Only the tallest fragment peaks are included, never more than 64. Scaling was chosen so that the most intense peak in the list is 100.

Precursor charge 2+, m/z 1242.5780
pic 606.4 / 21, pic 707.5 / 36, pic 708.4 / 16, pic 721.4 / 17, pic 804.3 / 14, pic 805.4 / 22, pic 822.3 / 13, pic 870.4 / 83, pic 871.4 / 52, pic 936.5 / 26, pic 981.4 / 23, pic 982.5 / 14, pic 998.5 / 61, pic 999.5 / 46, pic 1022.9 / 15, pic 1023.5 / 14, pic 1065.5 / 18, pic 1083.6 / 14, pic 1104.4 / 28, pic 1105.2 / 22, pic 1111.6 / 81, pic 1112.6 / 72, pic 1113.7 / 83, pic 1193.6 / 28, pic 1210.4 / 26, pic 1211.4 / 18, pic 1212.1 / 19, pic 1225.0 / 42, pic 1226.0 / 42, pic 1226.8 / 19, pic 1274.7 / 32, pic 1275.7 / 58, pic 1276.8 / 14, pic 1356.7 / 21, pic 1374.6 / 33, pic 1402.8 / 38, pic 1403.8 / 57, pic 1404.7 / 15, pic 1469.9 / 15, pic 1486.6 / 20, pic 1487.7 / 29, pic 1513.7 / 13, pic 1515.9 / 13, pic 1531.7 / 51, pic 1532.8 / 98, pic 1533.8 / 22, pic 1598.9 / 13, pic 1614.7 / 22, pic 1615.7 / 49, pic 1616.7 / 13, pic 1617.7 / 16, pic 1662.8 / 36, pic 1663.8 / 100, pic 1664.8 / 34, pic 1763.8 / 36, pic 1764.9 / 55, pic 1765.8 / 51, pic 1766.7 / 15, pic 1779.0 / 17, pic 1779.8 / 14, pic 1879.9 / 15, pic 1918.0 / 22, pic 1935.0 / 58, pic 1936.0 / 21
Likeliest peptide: MQYQGLTMEQYLQYTGTTAEK
Conf.: 0.99
Modified residues: none; Elemental formula: C108H166N26O37S2; Monoisotopic mass: 2483.1349 Da; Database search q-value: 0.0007; Observed mass: 2483.141 Da; Order taken from the database: M1-L6, G16-K21
Fragment assignments: 870.4 y(8); 1111.6 y(10); 1112.6 y(10) isotope; 998.5 y(9); 871.4 y(8) isotope; 1531.7 y(13); 999.5 y(9) isotope; 1402.8 y(12); 1662.8 y(14); 1763.8 y(15); 707.5 y(7); 1274.7 y(11); 1210.4 b(10); 936.5 b(8)-17; 981.4 y(9)-17; 1614.7 b(13); 805.4 b(7)-17; 606.4 y(6); 1486.6 b(12); 1211.4 b(10) isotope; 1065.5 b(9)-17; 721.4 b(6); 708.4 y(7) isotope; 982.5 y(9)-17 isotope; 804.3 b(7)-18; 822.3 b(7); 1513.7 y(13)-18

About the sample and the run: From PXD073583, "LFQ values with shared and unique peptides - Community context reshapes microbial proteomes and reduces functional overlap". Synthetic consortia of gut-derived bacteria were grown as single cultures, pairwise cultures and four-member communities in YCFA medium with wheat straw fiber or fructose as the carbon source. Proteomes of cell pellets and supernatants were profiled to test how community partners, versus carbon source, shape each species' protein abundance and functional overlap. Sample conditions: medium: YCFA medium. The protein sample was treated with trypsin for digestion. Fragmentation type: CID. Fragment masses are of low resolution, good to about 0.5 m/z.